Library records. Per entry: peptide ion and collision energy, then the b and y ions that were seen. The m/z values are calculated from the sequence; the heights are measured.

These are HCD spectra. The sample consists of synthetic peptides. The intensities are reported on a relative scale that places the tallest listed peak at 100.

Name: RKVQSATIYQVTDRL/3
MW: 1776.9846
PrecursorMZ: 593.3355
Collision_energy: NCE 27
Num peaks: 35
132.102 4 y1
252.642 2 y4(2+)
256.669 1 b4(2+)
285.203 1 b2
288.203 15 y2
300.185 1 b5(2+)
302.177 3 y5(2+)
335.703 8 b6(2+)
366.206 7 y6(2+)
384.272 4 b3
386.227 33 b7(2+)
403.230 13 y3
442.769 45 b8(2+)
447.738 25 y7(2+)
504.278 81 y4
504.280 81 y8(2+)
512.330 9 b4
524.301 18 b9(2+)
554.803 1 y9(2+)
588.330 34 b10(2+)
599.362 4 b5
603.346 100 y5
637.864 9 b11(2+)
670.399 12 b6
688.388 3 b12(2+)
731.405 75 y6
745.902 1 b13(2+)
771.447 25 b7
884.531 33 b8
894.468 79 y7
1007.552 10 y8
1047.595 10 b9
1108.600 10 y9
1175.653 3 b10
1179.637 1 y10

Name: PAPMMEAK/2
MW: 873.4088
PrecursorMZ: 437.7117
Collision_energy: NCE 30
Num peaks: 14
147.113 7 y1
169.097 39 b2
218.150 18 y2
266.150 1 b3
347.193 7 y3
353.667 49 y6(2+)
389.185 3 y7(2+)
397.190 1 b4
478.233 21 y4
528.231 1 b5
609.273 21 y5
657.273 2 b6
706.326 100 y6
777.363 22 y7

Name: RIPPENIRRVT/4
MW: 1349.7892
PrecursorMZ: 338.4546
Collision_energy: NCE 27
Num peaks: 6
120.066 5 y1
270.192 64 b2
379.735 9 y6(2+)
444.257 15 y7(2+)
492.783 100 y8(2+)
541.309 6 y9(2+)

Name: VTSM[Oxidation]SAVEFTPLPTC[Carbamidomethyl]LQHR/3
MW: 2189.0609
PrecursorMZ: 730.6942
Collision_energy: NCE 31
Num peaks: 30
175.119 6 y1
201.123 9 b2
312.178 4 y2
407.703 3 y6(2+)
435.191 1 b4
440.236 4 y3
456.229 38 y7(2+)
512.771 3 y8(2+)
553.320 4 y4
561.298 17 y9(2+)
593.260 7 b6
611.822 7 y10(2+)
685.356 3 y11(2+)
692.328 6 b7
713.351 10 y5
749.877 4 y12(2+)
799.411 5 y13(2+)
814.399 8 y6
821.371 7 b8
834.930 2 y14(2+)
878.446 6 y15(2+)
911.452 100 y7
968.439 4 b9
995.480 3 y17(2+)
1024.536 7 y8
1069.487 1 b10
1121.588 56 y9
1222.636 7 y10
1369.704 3 y11
1498.747 1 y12